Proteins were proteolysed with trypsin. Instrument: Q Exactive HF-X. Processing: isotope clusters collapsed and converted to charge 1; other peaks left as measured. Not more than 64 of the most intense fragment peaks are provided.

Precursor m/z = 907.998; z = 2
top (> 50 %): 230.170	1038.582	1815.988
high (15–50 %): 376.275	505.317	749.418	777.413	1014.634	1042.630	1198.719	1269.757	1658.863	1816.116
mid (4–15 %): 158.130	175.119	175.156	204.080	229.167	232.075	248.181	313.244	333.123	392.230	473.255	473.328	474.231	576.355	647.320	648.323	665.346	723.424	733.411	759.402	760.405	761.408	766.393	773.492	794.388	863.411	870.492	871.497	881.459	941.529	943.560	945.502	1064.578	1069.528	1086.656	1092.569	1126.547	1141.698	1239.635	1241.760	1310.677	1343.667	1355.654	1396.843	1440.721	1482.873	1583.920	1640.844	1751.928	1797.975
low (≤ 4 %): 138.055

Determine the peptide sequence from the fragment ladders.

The neutral mass calculated from the precursor m/z 907.998 and charge 2+ is 1813.981 Da.

In the y series, reading runs from the C-terminus and begins at water plus a proton (19.018):
y1 376.275: +357.257 = K(+229.16)
y2 505.317: +129.042 = E
y3 576.355: +71.038 = A
y4 723.424: +147.069 = F
y5 870.492: +147.068 = F
y6 941.529: +71.037 = A
y7 1038.582: +97.053 = P
y9 1482.873: +444.291 = maybe K(+229.16) + S; order not shown
y10 1583.920: +101.047 = T
From: last y ion; to: whole peptide (MH+); difference: 231.07 = maybe A + C(+57.02); order not shown

b series, N-terminal end first, starting from the mass of a proton (1.007):
b2 232.075: +231.068 = maybe A + C(+57.02); order not shown
b3 333.123: +101.048 = T
b5 777.413: +444.290 = maybe K(+229.16) + S; order not shown
b7 945.502: +168.089 = maybe A + P; order not shown
b8 1092.569: +147.067 = F
b9 1239.635: +147.066 = F
b10 1310.677: +71.042 = A
From the last b ion up to MH+ less water: 486.30 = maybe E + K(+229.16); order not shown

These singly charged ions give only part of the sequence: [231.068 Da]T[444.290 Da]PAFFAEK[TMT6plex].

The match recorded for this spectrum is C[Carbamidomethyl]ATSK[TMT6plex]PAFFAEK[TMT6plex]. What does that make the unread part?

The gap of 231.068 is C[Carbamidomethyl]A, calculated 231.068.
The gap of 444.290 is SK[TMT6plex], calculated 444.290.
Total: 1813.980 Da calculated, 1813.981 Da from the precursor.

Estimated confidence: confident, 99%
Peak identities: 204.080 -> a2 | 230.170 -> whole tag | 232.075 -> b2 | 333.123 -> b3 | 376.275 -> y1 | 473.255 -> b7++ | 505.317 -> y2 | 576.355 -> y3 | 723.424 -> y4 | 749.418 -> a5 | 759.402 -> b5-H2O | 777.413 -> b5 | 870.492 -> y5 | 871.497 -> y5 iso1 | 941.529 -> y6 | 945.502 -> b7 | 1038.582 -> y7 | 1064.578 -> a8 | 1092.569 -> b8 | 1239.635 -> b9 | 1310.677 -> b10 | 1482.873 -> y9 | 1583.920 -> y10